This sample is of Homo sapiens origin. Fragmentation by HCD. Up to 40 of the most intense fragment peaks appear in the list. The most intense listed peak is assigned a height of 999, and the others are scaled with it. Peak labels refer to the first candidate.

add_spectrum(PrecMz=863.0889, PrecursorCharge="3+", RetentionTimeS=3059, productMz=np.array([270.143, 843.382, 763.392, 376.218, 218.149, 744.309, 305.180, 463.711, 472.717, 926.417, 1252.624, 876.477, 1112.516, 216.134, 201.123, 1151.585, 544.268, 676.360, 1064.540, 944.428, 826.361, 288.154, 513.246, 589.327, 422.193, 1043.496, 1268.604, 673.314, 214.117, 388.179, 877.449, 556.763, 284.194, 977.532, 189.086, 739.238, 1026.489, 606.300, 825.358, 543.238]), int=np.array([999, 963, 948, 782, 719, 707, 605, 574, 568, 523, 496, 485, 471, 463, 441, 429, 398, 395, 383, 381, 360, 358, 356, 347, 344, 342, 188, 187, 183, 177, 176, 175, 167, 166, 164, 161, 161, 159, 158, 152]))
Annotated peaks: y2 +KA = 218.149, y3 +S = 305.180, y4 +A = 376.218, y6 +NV = 589.327, y7 +S = 676.360, y8 +S = 763.392, y9 +I = 876.477, y10 +T = 977.532, y12 +SS = 1151.585, y13 +T = 1252.624, y2-NH3 = 201.123, y3-NH3 = 288.154, int. TS = 189.086, int. NV = 214.117, int. SK = 216.134, int. SSNV = 388.179
Proposed sequence: [Acetyl]-M[Oxidation]SGDLSSNVTVSVTSSTISSNVASKA
Assignment confidence: 90%
Calculated mass: 2586.2331 Da
Intensity explained: 44%
Bonds covered: 10 of 25
Source protein: Keratin, type II cytoskeletal 2 epidermal (KRT2, P35908)
Residues: 491-516
Precursor neutral mass: 2586.245 Da
Order not shown by the fragments: M1-V13, N21-V22, K25-A26